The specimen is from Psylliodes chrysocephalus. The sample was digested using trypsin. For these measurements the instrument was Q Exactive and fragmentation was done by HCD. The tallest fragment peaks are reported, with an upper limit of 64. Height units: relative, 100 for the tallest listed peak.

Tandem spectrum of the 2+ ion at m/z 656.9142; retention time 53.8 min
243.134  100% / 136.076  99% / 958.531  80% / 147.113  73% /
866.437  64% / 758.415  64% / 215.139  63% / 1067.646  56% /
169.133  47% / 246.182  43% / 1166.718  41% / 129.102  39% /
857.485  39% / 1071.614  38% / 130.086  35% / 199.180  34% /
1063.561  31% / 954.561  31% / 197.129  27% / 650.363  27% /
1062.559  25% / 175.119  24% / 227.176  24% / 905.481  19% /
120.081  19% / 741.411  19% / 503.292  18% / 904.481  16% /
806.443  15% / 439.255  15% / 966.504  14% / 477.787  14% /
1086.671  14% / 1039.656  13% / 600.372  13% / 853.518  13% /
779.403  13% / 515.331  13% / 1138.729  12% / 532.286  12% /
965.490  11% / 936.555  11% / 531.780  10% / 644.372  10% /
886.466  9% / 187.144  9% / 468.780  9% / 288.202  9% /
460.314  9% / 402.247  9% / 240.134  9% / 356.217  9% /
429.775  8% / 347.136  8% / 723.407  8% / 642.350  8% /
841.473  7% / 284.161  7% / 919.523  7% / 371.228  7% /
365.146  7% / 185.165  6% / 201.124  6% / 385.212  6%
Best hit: ILLDRIETLVK
Reliability: firm, 99%
Chemical formula: C60H109N15O17; Precursor mass error: +1.0 ppm; Intensity explained: 31%; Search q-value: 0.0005; Source protein: Uncharacterized protein (PSYICH_LOCUS2143, A0A9P0CI49); Position in protein: 121-131; Precursor neutral mass: 1311.814 Da; Order taken from the database: L3-D4, R5-E7
Peak identities: 147.11 [y1], 246.18 [y2], 460.31 [y4], 429.78 [y7^2+], 600.37 [y10^2+], 227.18 [b2], 853.52 [b7], 954.56 [b8], 477.79 [b8^2+], 1067.65 [b9], 1166.72 [b10], 129.10 [y1-H2O], 130.09 [y1-NH3], 936.56 [b8-H2O], 468.78 [b8-H2O^2+], 199.18 [a2], 1039.66 [a9], 1138.73 [a10]
Likely also present: LEITVNELNIR, 2+, precursor 657.38. Ions: 175.12 [y1], 243.13 [b2], 288.20 [y2], 356.22 [b3], 402.25 [y3], 515.33 [y4], 644.37 [y5], 758.42 [y6], 857.49 [y7], 958.53 [y8], 1071.61 [y9]